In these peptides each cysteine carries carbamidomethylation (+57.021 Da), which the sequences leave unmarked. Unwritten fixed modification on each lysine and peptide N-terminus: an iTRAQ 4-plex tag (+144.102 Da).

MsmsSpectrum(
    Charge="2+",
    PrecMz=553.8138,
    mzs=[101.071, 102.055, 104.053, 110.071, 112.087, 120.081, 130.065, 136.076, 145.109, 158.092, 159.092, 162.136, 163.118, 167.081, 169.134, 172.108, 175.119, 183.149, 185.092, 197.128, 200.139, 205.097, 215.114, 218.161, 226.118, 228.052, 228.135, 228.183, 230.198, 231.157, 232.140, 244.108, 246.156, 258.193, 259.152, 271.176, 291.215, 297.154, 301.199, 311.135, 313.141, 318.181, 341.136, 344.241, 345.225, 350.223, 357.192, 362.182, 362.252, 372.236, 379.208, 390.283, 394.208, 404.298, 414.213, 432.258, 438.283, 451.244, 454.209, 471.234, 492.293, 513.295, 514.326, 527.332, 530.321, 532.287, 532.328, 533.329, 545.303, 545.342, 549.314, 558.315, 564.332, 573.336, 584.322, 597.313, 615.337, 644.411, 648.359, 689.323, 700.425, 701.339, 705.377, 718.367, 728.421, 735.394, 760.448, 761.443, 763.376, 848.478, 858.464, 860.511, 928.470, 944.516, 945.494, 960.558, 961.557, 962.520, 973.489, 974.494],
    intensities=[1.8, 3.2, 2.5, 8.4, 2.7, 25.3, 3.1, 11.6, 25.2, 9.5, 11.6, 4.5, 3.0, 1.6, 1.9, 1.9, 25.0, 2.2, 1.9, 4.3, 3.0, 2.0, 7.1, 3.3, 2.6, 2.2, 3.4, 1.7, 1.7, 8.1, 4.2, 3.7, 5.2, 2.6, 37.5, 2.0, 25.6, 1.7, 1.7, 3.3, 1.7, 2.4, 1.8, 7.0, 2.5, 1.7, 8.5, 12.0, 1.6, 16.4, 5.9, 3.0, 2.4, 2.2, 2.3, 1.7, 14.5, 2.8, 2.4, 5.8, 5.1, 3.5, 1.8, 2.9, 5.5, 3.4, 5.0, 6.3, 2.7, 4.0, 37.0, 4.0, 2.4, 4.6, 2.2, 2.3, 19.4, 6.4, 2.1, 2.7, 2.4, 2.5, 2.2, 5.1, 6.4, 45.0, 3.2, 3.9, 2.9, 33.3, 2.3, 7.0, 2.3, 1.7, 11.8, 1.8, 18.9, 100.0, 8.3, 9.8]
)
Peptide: NLWGLFGR (0.99)
Modified residues: only the fixed ones
Calculated monoisotopic mass: 1105.6154 Da
Intensity explained: 50%
Bond coverage: 7 of 7
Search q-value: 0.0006
Source protein: Cytochrome c, testis-specific (Cyct, P00015)
Residues: 32-39
Observed mass: 1105.613 Da
Fragment assignments: 735.394: y6; 259.152: b1; 549.314: y5; 848.478: y7; 120.081: Imm-F; 145.109: intact tag; 175.119: y1; 615.337: b4; 372.236: b2; 362.182: y3-NH3; 159.092: Imm-W; 158.092: y1-NH3; 357.192: LWG internal; 231.157: a1; 215.114: y2-NH3; 344.241: a2; 728.421: b5; 379.208: y3; 530.321: a3; 718.367: y6-NH3; 492.293: y4; 232.140: y2; 558.315: b3; 244.108: WG internal; 532.287: y5-NH3; 112.087: Imm-R-NH3; 545.303: prec-NH3^2+; 700.425: a5; 318.181: GLF internal; 858.464: b6-NH3; 205.097: FG internal

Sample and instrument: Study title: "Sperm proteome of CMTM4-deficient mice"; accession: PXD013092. Species: Mus musculus. Proteins were cut into peptides with trypsin. Spectra from Q Exactive.